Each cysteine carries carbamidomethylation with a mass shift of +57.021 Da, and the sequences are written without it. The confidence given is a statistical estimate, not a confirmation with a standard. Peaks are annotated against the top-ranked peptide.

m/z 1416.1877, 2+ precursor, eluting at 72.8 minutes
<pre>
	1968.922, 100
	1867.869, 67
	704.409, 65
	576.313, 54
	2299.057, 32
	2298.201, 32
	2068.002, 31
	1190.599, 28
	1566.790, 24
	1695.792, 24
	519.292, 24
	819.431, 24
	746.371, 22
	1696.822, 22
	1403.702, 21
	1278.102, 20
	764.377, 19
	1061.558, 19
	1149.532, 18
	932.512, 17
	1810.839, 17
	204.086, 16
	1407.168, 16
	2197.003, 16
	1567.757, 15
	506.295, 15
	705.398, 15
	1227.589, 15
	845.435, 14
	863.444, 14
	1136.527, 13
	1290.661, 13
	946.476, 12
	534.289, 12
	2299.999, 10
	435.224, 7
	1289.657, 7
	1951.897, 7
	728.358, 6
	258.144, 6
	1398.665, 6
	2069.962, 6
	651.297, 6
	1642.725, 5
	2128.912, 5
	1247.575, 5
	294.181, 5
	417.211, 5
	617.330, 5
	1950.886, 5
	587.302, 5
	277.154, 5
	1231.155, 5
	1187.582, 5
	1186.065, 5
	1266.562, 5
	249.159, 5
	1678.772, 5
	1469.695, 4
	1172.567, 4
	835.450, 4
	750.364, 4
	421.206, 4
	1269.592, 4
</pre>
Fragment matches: 249.159 (a2), 258.144 (internal TGV), 277.154 (b2), 294.181 (y2), 417.211 (b4-H2O), 421.206 (internal YTGV), 435.224 (b4), 506.295 (a5), 519.292 (y5), 534.289 (b5), 576.313 (y6), 617.330 (b6-H2O), 704.409 (y7), 746.371 (b7-H2O), 764.377 (b7), 819.431 (y8), 835.450 (a8), 845.435 (b8-H2O), 863.444 (b8), 932.512 (y9), 946.476 (b9-H2O), 1061.558 (y10), 1136.527 (b11), 1149.532 (y21++), 1172.567 (y11-H2O), 1190.599 (y11), 1227.589 (y23++), 1247.575 (b12-H2O), 1269.592 (b24++), 1278.102 (y24++), 1289.657 (y12), 1403.702 (y13), 1407.168 (precursor-H2O++), 1566.790 (y14), 1678.772 (y15-NH3), 1695.792 (y15), 1810.839 (y16), 1867.869 (y17), 1950.886 (y18-H2O), 1951.897 (y18-NH3), 1968.922 (y18), 2068.002 (y19), 2197.003 (y20)
Assignment: LYTGVTEVTGDEYNVEELDKGPGAFK [99%]
Elemental formula: C126H191N29O45 | Calculated monoisotopic mass: 2830.3549 Da | Mass error: +2.1 ppm | From protein: Large ribosomal subunit protein uL18 (A0A7M7GB40) | Protein positions: 118-143 | Observed mass: 2830.361 Da | Residues the ladder does not order: L1-Y2, P22-A24, F25-K26

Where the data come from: Organism(s): Nasonia vitripennis. Digested with trypsin. The mass spectrometer used for acquisition was Q Exactive HF.